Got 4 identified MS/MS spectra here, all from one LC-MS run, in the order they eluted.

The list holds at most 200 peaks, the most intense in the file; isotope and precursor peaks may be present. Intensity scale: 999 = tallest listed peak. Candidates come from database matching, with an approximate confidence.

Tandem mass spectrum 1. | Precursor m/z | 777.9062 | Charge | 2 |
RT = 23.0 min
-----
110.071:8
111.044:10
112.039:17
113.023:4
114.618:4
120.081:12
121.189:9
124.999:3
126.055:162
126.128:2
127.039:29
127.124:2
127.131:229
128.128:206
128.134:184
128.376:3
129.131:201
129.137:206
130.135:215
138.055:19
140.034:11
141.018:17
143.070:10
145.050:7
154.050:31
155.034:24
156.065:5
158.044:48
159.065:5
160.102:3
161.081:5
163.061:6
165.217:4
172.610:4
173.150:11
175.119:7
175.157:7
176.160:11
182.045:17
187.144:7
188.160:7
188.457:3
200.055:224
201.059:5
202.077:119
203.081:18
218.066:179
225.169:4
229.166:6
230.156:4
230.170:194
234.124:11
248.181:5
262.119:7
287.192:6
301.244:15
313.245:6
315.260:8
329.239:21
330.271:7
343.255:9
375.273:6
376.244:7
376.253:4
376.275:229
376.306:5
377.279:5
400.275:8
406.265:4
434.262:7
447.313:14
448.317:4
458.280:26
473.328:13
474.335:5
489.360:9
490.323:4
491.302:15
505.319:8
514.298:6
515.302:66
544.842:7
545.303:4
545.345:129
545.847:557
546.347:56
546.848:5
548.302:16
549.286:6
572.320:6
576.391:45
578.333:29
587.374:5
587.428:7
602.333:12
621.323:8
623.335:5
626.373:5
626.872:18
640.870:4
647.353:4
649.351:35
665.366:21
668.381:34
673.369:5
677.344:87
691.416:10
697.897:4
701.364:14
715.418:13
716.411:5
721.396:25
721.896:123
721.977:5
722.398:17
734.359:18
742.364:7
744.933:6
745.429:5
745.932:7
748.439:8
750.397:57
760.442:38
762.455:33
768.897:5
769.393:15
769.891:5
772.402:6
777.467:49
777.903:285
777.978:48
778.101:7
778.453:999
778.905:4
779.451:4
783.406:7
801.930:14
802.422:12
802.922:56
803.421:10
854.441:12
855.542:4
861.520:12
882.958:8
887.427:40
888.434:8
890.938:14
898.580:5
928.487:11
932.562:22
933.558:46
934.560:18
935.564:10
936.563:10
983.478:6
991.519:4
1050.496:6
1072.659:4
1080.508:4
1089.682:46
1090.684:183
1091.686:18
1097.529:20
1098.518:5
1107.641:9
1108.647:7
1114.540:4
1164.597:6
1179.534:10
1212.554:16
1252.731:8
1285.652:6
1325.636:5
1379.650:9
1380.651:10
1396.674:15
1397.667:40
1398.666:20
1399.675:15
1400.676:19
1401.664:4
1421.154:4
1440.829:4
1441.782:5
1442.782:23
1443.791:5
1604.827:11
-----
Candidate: (+229.16)-LN(+0.98)NEADYEK(+229.16) - strong, 90%
Mods: a TMT 6/10/11-plex tag on the N-terminus, deamidation on N2 and a TMT 6/10/11-plex tag on K9
Precursor neutral mass: 1553.798 Da
What each peak is:
* 126.128 = tag reporter
* 127.124 = tag reporter
* 127.131 = tag reporter
* 128.128 = tag reporter
* 128.134 = tag reporter
* 129.131 = tag reporter
* 129.137 = tag reporter
* 130.135 = tag reporter
* 230.170 = whole tag
* 315.260 = a1
* 343.255 = b1
* 376.275 = y1
* 377.279 = y1 M+1
* 458.280 = b2
* 505.319 = y2
* 572.320 = b3
* 668.381 = y3
* 673.369 = a4
* 701.364 = b4
* 768.897 = parent-18(2+)
* 769.393 = parent-17(2+)
* 769.891 = parent-17(2+) M+1
* 772.402 = b5
* 777.903 = parent(2+)
* 783.406 = y4
* 854.441 = y5
* 887.427 = b6
* 888.434 = b6 M+1
* 983.478 = y6
* 1050.496 = b7
* 1080.508 = y7-17
* 1097.529 = y7
* 1179.534 = b8
* 1212.554 = y8

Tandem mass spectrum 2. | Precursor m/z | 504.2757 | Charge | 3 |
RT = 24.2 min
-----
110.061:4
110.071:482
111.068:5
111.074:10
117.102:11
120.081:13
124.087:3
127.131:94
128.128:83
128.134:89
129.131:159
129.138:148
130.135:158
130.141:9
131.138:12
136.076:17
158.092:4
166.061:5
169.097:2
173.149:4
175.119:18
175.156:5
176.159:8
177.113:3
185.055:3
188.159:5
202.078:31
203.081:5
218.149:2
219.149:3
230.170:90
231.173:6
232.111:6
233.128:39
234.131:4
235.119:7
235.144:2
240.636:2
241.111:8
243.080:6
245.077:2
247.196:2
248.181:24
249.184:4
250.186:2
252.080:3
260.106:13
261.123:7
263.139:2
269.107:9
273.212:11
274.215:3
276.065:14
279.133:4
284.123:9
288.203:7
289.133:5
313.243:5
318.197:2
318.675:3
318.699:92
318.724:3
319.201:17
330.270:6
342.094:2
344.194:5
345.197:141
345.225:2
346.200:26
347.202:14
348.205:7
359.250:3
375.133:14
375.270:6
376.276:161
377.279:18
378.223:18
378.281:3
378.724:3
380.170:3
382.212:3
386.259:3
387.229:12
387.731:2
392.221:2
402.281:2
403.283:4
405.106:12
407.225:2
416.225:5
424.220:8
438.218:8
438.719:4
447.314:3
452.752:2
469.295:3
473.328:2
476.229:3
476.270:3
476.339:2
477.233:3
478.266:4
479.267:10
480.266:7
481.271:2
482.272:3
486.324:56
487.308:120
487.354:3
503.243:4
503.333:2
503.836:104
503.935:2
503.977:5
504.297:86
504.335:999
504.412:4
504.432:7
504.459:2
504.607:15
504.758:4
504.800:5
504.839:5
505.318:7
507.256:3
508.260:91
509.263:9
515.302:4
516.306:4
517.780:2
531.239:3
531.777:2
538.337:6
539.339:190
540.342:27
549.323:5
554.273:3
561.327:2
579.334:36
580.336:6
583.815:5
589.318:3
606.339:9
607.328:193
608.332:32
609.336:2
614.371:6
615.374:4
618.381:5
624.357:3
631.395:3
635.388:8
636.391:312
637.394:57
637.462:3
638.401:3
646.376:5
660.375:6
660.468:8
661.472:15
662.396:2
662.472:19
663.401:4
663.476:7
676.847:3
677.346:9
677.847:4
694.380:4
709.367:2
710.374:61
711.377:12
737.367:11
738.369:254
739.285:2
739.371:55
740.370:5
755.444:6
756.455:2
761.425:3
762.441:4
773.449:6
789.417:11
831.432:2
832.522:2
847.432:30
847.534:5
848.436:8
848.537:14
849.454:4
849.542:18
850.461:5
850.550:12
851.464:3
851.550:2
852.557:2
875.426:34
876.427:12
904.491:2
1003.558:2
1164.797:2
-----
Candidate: (+229.16)-N(+0.98)YVMHPYK(+229.16) - very strong, 99%
Mods: a TMT 6/10/11-plex tag on the N-terminus, deamidation on N1 and a TMT 6/10/11-plex tag on K8
Precursor neutral mass: 1509.805 Da
What each peak is:
* 110.071 = immonium H
* 111.074 = immonium H M+1
* 127.131 = tag reporter
* 128.128 = tag reporter
* 128.134 = tag reporter
* 129.131 = tag reporter
* 129.138 = tag reporter
* 130.135 = tag reporter
* 130.141 = tag reporter
* 131.138 = tag reporter
* 136.076 = immonium Y
* 230.170 = whole tag
* 231.173 = whole tag M+1
* 233.128 = int PY-28
* 234.131 = int PY-28 M+1
* 235.119 = int HP
* 235.144 = int YV-28
* 241.111 = int MH-28
* 261.123 = int PY
* 263.139 = int YV
* 269.107 = int MH
* 318.699 = y3(2+)
* 319.201 = y3(2+) M+1
* 345.197 = b1
* 346.200 = b1 M+1
* 359.250 = y1-17
* 376.276 = y1
* 377.279 = y1 M+1
* 378.281 = y1 M+2
* 387.229 = y4(2+)
* 387.731 = y4(2+) M+1
* 438.218 = b5(2+)
* 438.719 = b5(2+) M+1
* 452.752 = y5(2+)
* 508.260 = b2
* 509.263 = b2 M+1
* 531.239 = int YVMH
* 539.339 = y2
* 540.342 = y2 M+1
* 579.334 = a3
* 580.336 = a3 M+1
* 583.815 = y7(2+)
* 589.318 = b3-18
* 607.328 = b3
* 608.332 = b3 M+1
* 609.336 = b3 M+2
* 618.381 = y3-18
* 636.391 = y3
* 637.394 = y3 M+1
* 638.401 = y3 M+2
* 710.374 = a4
* 711.377 = a4 M+1
* 738.369 = b4
* 739.371 = b4 M+1
* 740.370 = b4 M+2
* 755.444 = y4-18
* 773.449 = y4
* 847.432 = a5
* 848.436 = a5 M+1
* 875.426 = b5
* 876.427 = b5 M+1
* 904.491 = y5
* 1003.558 = y6

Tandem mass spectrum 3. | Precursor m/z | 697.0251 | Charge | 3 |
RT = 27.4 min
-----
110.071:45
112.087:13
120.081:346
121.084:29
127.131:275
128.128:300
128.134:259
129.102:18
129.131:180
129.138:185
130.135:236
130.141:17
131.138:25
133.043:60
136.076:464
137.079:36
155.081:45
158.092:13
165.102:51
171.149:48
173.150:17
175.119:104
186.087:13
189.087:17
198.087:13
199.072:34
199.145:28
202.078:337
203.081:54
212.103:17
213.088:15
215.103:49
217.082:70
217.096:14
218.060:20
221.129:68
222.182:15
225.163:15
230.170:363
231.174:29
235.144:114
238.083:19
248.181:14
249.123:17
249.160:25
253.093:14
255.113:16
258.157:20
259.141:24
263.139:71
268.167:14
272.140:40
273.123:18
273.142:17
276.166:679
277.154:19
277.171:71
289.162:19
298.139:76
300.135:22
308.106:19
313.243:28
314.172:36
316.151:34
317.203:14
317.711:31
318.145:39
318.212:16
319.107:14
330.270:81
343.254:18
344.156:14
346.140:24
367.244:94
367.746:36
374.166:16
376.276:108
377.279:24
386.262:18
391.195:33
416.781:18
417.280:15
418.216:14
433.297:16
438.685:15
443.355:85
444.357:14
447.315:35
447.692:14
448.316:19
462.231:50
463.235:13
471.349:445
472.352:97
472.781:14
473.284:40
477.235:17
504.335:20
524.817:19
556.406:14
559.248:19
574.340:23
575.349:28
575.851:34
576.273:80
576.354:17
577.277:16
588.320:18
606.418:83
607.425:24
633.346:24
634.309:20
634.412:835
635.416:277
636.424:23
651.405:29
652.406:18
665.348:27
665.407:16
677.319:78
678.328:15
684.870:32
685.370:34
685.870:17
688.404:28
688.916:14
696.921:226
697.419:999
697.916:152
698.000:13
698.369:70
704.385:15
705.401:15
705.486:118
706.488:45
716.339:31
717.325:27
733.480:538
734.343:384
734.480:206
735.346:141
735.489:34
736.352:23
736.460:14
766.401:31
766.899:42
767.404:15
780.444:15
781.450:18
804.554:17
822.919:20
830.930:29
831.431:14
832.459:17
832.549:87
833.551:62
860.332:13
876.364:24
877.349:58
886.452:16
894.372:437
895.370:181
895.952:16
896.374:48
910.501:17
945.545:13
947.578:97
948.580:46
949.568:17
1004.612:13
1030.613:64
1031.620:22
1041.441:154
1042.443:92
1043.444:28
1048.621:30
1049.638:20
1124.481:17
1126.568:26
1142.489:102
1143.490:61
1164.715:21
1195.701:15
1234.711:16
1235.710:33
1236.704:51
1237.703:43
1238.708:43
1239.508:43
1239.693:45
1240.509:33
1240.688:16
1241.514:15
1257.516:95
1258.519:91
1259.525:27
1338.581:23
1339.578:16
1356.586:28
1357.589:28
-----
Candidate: K(+229.16)IYVVDTFC(+57.02)GTNADTR - very strong, 99%
Mods: a TMT 6/10/11-plex tag on K1 and carbamidomethylation on C9
From protein: Phosphoenolpyruvate carboxykinase (ATP) (pckA, A0A411DR61)
Precursor neutral mass: 2088.053 Da
What each peak is:
* 112.087 = immonium R-17
* 120.081 = immonium F
* 121.084 = immonium F M+1
* 127.131 = tag reporter
* 128.128 = tag reporter
* 128.134 = tag reporter
* 129.131 = tag reporter
* 129.138 = tag reporter
* 130.135 = tag reporter
* 130.141 = tag reporter
* 131.138 = tag reporter
* 133.043 = immonium C(cam)
* 136.076 = immonium Y
* 137.079 = immonium Y M+1
* 158.092 = y1-17
* 171.149 = int VV-28
* 175.119 = y1
* 186.087 = int NA
* 189.087 = int DT-28
* 199.072 = int DT-18
* 199.145 = int VV
* 215.103 = int VD
* 217.082 = int DT
* 218.060 = int C(+57.02)G
* 221.129 = int TF-28
* 230.170 = whole tag
* 231.174 = whole tag M+1
* 235.144 = int YV-28
* 249.123 = int TF
* 249.160 = int IY-28
* 258.157 = y2-18
* 259.141 = y2-17
* 263.139 = int YV
* 276.166 = y2
* 277.154 = int IY
* 277.171 = y2 M+1
* 298.139 = int VDT-18
* 308.106 = int FC(+57.02)
* 314.172 = int VVD
* 316.151 = int VDT
* 317.711 = b3(2+)
* 318.212 = b3(2+) M+1
* 319.107 = int C(+57.02)GT
* 330.270 = a1
* 344.156 = int GTNA
* 367.244 = b4(2+)
* 367.746 = b4(2+) M+1
* 374.166 = y3-17
* 391.195 = y3
* 416.781 = b5(2+)
* 417.280 = b5(2+) M+1
* 438.685 = y8-18(2+)
* 443.355 = a2
* 444.357 = a2 M+1
* 447.692 = y8(2+)
* 462.231 = y4
* 463.235 = y4 M+1
* 471.349 = b2
* 472.352 = b2 M+1
* 477.235 = int YVVD
* 524.817 = b7(2+)
* 559.248 = y5-17
* 576.273 = y5
* 577.277 = y5 M+1
* 606.418 = a3
* 607.425 = a3 M+1
* 634.412 = b3
* 635.416 = b3 M+1
* 636.424 = b3 M+2
* 677.319 = y6
* 678.328 = y6 M+1
* 705.486 = a4
* 706.488 = a4 M+1
* 733.480 = b4
* 734.343 = y7
* 734.480 = b4 M+1
* 735.346 = y7 M+1
* 735.489 = b4 M+2
* 736.352 = y7 M+2
* 804.554 = a5
* 832.549 = b5
* 833.551 = b5 M+1
* 876.364 = y8-18
* 877.349 = y8-17
* 894.372 = y8
* 895.370 = y8 M+1
* 896.374 = y8 M+2
* 947.578 = b6
* 948.580 = b6 M+1
* 1030.613 = b7-18
* 1031.620 = b7-18 M+1
* 1041.441 = y9
* 1042.443 = y9 M+1
* 1043.444 = y9 M+2
* 1048.621 = b7
* 1124.481 = y10-18
* 1142.489 = y10
* 1143.490 = y10 M+1
* 1195.701 = b8
* 1239.508 = y11-18
* 1240.509 = y11-18 M+1
* 1241.514 = y11-18 M+2
* 1257.516 = y11
* 1258.519 = y11 M+1
* 1259.525 = y11 M+2
* 1338.581 = y12-18
* 1339.578 = y12-18 M+1
* 1356.586 = y12
* 1357.589 = y12 M+1

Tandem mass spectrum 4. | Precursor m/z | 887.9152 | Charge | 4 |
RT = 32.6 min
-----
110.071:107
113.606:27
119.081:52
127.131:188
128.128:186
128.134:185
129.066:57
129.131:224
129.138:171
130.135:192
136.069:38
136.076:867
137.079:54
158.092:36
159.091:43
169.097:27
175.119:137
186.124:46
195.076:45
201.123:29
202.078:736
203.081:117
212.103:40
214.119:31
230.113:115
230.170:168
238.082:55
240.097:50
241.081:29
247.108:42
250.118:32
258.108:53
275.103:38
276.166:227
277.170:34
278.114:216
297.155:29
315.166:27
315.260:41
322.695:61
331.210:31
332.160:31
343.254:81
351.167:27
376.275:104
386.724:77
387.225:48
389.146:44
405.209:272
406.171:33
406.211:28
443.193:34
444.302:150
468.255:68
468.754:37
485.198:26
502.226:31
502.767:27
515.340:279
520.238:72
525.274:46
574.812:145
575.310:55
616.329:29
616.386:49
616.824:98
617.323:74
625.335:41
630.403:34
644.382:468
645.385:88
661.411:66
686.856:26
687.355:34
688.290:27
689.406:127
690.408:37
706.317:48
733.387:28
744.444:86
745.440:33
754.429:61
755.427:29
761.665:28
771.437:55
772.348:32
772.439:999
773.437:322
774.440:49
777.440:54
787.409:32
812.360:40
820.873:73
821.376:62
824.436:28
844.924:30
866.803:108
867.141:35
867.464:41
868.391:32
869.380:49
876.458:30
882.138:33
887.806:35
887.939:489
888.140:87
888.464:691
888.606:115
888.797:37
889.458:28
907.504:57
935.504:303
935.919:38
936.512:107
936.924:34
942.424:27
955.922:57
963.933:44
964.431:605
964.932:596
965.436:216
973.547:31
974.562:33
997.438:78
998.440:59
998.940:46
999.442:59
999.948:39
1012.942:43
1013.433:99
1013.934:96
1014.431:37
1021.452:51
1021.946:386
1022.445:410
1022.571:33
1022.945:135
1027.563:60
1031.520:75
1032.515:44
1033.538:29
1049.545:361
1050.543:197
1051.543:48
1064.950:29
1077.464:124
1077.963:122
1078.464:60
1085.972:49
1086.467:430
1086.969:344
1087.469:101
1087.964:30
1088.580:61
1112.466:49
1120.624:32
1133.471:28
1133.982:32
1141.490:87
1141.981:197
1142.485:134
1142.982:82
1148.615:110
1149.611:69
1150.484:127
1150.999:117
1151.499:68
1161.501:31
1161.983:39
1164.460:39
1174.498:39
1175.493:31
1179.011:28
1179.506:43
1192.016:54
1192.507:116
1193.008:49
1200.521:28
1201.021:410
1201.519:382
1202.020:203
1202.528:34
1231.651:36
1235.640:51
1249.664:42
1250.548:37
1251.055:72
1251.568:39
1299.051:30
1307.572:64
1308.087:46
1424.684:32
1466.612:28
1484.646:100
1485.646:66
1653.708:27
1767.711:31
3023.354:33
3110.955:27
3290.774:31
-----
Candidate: (+229.16)-LTAEQYNVTQEN(+0.98)GTERPFQNEYWN(+0.98)ETR - very strong, 98%
Mods: a TMT 6/10/11-plex tag on the N-terminus, deamidation on N12 and deamidation on N24
From protein: Multifunctional fusion protein (msrB, A0A0N1KU59)
Precursor neutral mass: 3547.632 Da
What each peak is:
* 127.131 = tag reporter
* 128.128 = tag reporter
* 128.134 = tag reporter
* 129.131 = tag reporter
* 129.138 = tag reporter
* 130.135 = tag reporter
* 136.076 = immonium Y
* 137.079 = immonium Y M+1
* 158.092 = y1-17
* 159.091 = immonium W
* 175.119 = y1
* 186.124 = int NV-28
* 201.123 = int VT
* 212.103 = int TQ-18
* 214.119 = int NV
* 230.113 = int TQ
* 230.170 = whole tag
* 240.097 = int EQ-18
* 250.118 = int YN-28
* 258.108 = int EQ
* 276.166 = y2
* 277.170 = y2 M+1
* 278.114 = int YN
* 297.155 = int NVT-18
* 315.166 = int NVT
* 315.260 = a1
* 343.254 = b1
* 405.209 = y3
* 406.171 = int QYN
* 406.211 = y3 M+1
* 444.302 = b2
* 502.226 = y4-18
* 515.340 = b3
* 520.238 = y4
* 616.386 = a4
* 644.382 = b4
* 645.385 = b4 M+1
* 706.317 = y5
* 744.444 = a5
* 754.429 = b5-18
* 755.427 = b5-18 M+1
* 772.439 = b5
* 773.437 = b5 M+1
* 774.440 = b5 M+2
* 812.360 = y12-17(2+)
* 820.873 = y12(2+)
* 821.376 = y12(2+) M+1
* 869.380 = y6
* 907.504 = a6
* 935.504 = b6
* 935.919 = y14(2+)
* 936.512 = b6 M+1
* 955.922 = y15-17(2+)
* 964.431 = y15(2+)
* 964.932 = y15(2+) M+1
* 965.436 = y15(2+) M+2
* 1012.942 = y16-18(2+)
* 1013.433 = y16-17(2+)
* 1013.934 = y16-17(2+) M+1
* 1014.431 = y16-17(2+) M+2
* 1021.946 = y16(2+)
* 1022.445 = y16(2+) M+1
* 1022.945 = y16(2+) M+2
* 1049.545 = b7
* 1050.543 = b7 M+1
* 1051.543 = b7 M+2
* 1077.464 = y17-18(2+)
* 1077.963 = y17-18(2+) M+1
* 1078.464 = y17-18(2+) M+2
* 1086.467 = y17(2+)
* 1086.969 = y17(2+) M+1
* 1087.469 = y17(2+) M+2
* 1087.964 = y17(2+) M+3
* 1112.466 = y8
* 1120.624 = a8
* 1141.490 = y18-18(2+)
* 1141.981 = y18-17(2+)
* 1142.485 = y18-17(2+) M+1
* 1142.982 = y18-17(2+) M+2
* 1148.615 = b8
* 1149.611 = b8 M+1
* 1192.016 = y19-18(2+)
* 1192.507 = y19-17(2+)
* 1193.008 = y19-17(2+) M+1
* 1201.021 = y19(2+)
* 1201.519 = y19(2+) M+1
* 1202.020 = y19(2+) M+2
* 1202.528 = y19(2+) M+3
* 1231.651 = b9-18
* 1249.664 = b9
* 1250.548 = y20(2+)
* 1251.055 = y20(2+) M+1
* 1251.568 = y20(2+) M+2
* 1299.051 = y21-17(2+)
* 1307.572 = y21(2+)
* 1484.646 = y11
* 1485.646 = y11 M+1

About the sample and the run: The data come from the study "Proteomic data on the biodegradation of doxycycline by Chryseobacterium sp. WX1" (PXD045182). Biological source: Chryseobacterium sp. P567. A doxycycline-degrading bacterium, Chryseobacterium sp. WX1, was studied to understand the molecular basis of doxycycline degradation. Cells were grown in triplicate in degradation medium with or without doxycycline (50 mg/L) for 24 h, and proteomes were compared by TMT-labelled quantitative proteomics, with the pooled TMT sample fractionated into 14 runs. Conditions of this sample: strain: WX1; material: cells; time: 24 h; medium: doxycycline degradation medium. The proteins were cleaved with trypsin. Note that the data were acquired on Orbitrap Exploris 480 with HCD fragmentation.